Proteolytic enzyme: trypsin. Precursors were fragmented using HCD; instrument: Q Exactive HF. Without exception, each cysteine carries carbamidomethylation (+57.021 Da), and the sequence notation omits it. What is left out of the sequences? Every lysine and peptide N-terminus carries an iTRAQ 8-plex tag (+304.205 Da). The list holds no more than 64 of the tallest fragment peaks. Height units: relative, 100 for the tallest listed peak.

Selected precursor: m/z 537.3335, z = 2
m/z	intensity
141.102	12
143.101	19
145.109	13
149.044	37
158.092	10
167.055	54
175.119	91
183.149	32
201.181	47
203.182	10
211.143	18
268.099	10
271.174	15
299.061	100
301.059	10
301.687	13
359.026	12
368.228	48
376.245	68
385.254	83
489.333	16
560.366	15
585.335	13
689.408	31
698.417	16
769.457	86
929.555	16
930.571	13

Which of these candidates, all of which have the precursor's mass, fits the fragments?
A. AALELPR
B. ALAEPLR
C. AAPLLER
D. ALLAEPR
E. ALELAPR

B: ALAEPLR. Number of matched b and y ions: 6 for A, 8 for B, 3 for C, 5 for D and 5 for E.

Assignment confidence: almost certain, 99%
Labelled peaks: 158.092 -> y1-NH3 | 175.119 -> y1 | 183.149 -> internal PL-CO | 211.143 -> internal PL | 271.174 -> y2-NH3 | 368.228 -> y3-NH3 | 376.245 -> b1 | 385.254 -> y3 | 489.333 -> b2 | 560.366 -> b3 | 585.335 -> y5 | 689.408 -> b4 | 698.417 -> y6